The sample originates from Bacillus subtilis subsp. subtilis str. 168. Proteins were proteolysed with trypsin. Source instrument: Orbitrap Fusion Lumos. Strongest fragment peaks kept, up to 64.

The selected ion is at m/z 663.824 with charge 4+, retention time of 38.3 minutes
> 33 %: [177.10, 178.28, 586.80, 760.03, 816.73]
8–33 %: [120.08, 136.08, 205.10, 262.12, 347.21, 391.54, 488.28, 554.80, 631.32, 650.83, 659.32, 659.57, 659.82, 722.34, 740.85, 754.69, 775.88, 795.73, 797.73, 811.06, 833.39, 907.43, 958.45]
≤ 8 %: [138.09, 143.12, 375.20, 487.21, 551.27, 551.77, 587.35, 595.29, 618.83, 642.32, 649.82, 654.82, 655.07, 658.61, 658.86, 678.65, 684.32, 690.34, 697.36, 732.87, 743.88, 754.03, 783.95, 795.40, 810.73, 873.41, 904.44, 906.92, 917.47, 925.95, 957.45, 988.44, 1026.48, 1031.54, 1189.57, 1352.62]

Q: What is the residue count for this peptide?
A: 24 residues in total.

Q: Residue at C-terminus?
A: Arginine (R).

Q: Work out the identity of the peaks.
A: [(586.80, "y11++"), (391.54, "y11+++"), (650.83, "y12++ +Q"), (775.88, "y14++ +SY"), (833.39, "y15++ +D"), (906.92, "y16++ +F"), (957.45, "y17++ +T"), (684.32, "y18+++ +H"), (722.34, "y19+++ +N"), (760.03, "y20+++ +L"), (797.73, "y21+++ +I"), (816.73, "y22+++ +G"), (205.10, "b2 +GF"), (262.12, "b3 +G"), (375.20, "b4 +I"), (488.28, "b5 +L"), (551.77, "b10++"), (1189.57, "b11 +S"), (595.29, "b11++"), (1352.62, "b12 +Y"), (740.85, "b13++ +Q"), (554.80, "y11-CH4SO++"), (618.83, "y12-CH4SO++"), (642.32, "y12-NH3++"), (743.88, "y14-CH4SO++"), (177.10, "a2"), (347.21, "a4"), (659.32, "p-H2O++++"), (659.57, "p-NH3++++"), (120.08, "imm(F)"), (136.08, "imm(Y)"), (659.82, "p-NH3++++ iso1"), (907.43, "y16++ iso1")]

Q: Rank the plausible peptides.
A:
1. GFGILNHTFDSYQPM(+15.99)QAGQVGGRR [very strong]

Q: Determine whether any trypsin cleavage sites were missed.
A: No cut occurred after R23, so the count is 1.

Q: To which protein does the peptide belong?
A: Large ribosomal subunit assembly factor BipA (bipA, O07631), residues 463 to 486.